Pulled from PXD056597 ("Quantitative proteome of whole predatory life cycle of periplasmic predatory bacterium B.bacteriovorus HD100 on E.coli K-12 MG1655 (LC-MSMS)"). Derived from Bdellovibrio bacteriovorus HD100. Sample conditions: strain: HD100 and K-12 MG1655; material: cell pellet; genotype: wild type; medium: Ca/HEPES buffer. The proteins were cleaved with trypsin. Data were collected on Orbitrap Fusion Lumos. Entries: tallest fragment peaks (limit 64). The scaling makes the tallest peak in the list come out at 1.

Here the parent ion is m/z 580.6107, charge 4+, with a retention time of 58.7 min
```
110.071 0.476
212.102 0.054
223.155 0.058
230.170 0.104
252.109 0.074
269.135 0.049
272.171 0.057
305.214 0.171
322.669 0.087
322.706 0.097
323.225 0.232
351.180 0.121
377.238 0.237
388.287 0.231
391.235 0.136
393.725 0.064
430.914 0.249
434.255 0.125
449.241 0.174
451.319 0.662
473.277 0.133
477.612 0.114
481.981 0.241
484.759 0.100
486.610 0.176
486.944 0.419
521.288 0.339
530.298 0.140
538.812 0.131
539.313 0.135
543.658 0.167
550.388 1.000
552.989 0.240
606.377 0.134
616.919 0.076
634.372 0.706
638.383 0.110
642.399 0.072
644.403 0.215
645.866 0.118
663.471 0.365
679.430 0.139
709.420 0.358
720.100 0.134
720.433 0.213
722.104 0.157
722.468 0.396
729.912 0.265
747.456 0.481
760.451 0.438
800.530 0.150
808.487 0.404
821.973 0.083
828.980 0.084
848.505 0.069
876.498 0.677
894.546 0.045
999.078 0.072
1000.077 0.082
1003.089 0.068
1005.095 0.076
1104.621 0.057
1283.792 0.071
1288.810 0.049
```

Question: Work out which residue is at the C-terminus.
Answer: Lysine, symbol K.

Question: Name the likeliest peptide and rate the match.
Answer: (tmtpro)-ESILEPNK(tmtpro)HIVK(tmtpro)
Posterior probability: 99%

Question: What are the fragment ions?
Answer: 451.319 (y1), 550.388 (y2), 663.471 (y3), 800.530 (y4), 616.919 (y5^2+), 722.468 (y7^2+), 481.981 (y7^3+), 434.255 (b1), 521.288 (b2), 634.372 (b3), 747.456 (b4), 876.498 (b5), 760.451 (b8^2+), 828.980 (b9^2+), 552.989 (b9^3+), 606.377 (a3), 848.505 (a5), 212.102 (int PN), 644.403 (int PNK(tmtpro)), 894.546 (int PNK(tmtpro)HI), 110.071 (imm. H), 305.214 (tag ion)

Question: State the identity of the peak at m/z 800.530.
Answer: The ion y4 gives the peak at m/z 800.530; it corresponds to the last 4 residues (HIVK), charge 1+.